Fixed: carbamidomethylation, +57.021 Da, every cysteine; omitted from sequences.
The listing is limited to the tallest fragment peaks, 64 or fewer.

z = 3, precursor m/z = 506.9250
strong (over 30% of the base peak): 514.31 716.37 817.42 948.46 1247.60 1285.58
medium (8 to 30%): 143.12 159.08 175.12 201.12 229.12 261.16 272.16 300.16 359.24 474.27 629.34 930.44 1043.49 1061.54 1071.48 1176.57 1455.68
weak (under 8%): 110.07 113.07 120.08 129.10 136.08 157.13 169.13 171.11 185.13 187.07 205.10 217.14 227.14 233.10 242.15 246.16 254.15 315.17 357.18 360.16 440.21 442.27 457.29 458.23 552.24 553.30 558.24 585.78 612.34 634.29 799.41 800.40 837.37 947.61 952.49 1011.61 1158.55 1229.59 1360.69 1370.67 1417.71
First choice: TGLADLMTSDGPGKR (prob. 0.99)
Modifications: none
Elemental formula: C62H107N19O23S
Calculated mass: 1517.7508 Da
Precursor mass error: +1.6 ppm
Share of listed intensity explained: 73%
Backbone bonds with an ion: 12 of 14
Neutral mass: 1517.753 Da
Order taken from the database: P12-K14
Explained peaks: y1 = 175.12, y4 = 457.29, y5 = 514.31, y6 = 629.34, y6++ = 315.17, y7 = 716.37, y8 = 817.42, y9 = 948.46, y10 = 1061.54, y11 = 1176.57, y12 = 1247.60, y13 = 1360.69, y14 = 1417.71, b2 = 159.08, b3 = 272.16, b5 = 458.23, y8-H2O = 799.41, y8-NH3 = 800.40, y9-H2O = 930.44, y11-H2O = 1158.55, y12-H2O = 1229.59, b3-H2O = 254.15, b5-H2O = 440.21, b6-H2O = 553.30, LA-CO internal = 157.13, LA internal = 185.13, AD internal = 187.07, DL-CO internal = 201.12, MT-CO internal = 205.10, DL internal = 229.12, MT internal = 233.10, GLA internal = 242.15, LAD internal = 300.16, GLAD internal = 357.18, DLM internal = 360.16
Likely co-fragmented peptide: AVDHEVEGPHVDIGVDLAR [z=4] - b2 = 171.11, y2 = 246.16, y3 = 359.24, y4 = 474.27, b5 = 552.24, b8 = 837.37, b10 = 1071.48, b12 = 1285.58, b14 = 1455.68

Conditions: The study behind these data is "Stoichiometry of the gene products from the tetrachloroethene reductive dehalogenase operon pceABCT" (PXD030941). The digest was prepared with trypsin. MS instrument: Orbitrap Exploris 480.